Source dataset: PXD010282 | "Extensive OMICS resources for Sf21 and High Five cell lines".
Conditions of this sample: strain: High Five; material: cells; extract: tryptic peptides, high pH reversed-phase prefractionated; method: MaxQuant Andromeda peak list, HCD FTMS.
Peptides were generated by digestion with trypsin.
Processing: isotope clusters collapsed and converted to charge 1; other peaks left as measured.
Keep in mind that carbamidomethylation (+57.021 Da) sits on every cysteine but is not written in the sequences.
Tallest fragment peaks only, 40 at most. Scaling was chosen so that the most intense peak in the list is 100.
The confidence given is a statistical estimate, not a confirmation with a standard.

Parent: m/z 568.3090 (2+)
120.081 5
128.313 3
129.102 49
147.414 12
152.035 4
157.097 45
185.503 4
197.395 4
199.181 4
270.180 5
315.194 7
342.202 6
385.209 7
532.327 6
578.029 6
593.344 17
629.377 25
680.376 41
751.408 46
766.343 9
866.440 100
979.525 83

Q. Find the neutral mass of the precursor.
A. The value is 1134.603 Da, the product of (m/z − 1.00728) and 2.

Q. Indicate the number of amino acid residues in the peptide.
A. 10 residues long.

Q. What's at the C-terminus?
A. Arginine [R].

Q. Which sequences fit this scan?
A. (carb)-ILDASTFIGR
P(correct): 0.90

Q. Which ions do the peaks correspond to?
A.
593.344  y5
680.376  y6
751.408  y7
866.440  y8
979.525  y9
157.097  b1
270.180  b2
385.209  b3
129.102  a1
120.081  immonium F